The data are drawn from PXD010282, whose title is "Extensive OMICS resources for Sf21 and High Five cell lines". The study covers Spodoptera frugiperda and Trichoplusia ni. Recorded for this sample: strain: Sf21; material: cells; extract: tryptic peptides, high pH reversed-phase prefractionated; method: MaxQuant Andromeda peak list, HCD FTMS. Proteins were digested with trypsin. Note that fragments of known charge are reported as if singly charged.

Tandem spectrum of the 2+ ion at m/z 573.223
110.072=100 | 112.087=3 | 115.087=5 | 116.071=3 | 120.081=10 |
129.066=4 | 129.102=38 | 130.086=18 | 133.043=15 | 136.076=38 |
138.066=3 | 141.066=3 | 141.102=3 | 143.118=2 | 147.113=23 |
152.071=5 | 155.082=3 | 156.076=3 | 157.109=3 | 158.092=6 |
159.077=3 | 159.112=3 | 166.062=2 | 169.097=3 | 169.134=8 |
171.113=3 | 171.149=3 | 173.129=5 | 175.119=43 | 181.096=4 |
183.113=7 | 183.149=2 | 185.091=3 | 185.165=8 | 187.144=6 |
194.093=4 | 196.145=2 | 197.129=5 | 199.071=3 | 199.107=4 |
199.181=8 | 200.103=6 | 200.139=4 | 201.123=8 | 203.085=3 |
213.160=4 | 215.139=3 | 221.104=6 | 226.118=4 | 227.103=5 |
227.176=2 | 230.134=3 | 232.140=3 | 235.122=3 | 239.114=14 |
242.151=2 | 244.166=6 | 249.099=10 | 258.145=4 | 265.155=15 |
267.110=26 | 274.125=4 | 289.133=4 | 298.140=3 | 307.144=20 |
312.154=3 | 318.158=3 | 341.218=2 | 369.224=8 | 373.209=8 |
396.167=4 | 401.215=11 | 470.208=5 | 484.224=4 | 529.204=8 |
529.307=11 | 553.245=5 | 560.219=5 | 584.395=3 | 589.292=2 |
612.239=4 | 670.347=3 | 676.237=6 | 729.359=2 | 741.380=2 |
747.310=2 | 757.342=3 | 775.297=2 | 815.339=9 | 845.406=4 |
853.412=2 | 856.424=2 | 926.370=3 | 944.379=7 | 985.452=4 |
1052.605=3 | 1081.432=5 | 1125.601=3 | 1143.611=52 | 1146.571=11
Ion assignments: 147.113 y1 | 307.144 y2 | 470.208 y3 | 267.110 b2 | 529.204 b4 | 676.237 b5 | 129.102 y1-H2O | 130.086 y1-NH3 | 289.133 y2-H2O | 553.245 y4-CH4SO | 815.339 y6-CH4SO | 944.379 y7-CH4SO | 249.099 b2-H2O | 396.167 b3-H2O | 612.239 b5-CH4SO | 239.114 a2 | 110.072 imm H | 120.081 imm F | 133.043 imm C(cam) | 136.076 imm Y
Peptide call: HEFDM(ox)YC(cam)K (almost certain, 99%)
Formula: C49H68N12O16S2
Calculated mass: 1144.4318 Da
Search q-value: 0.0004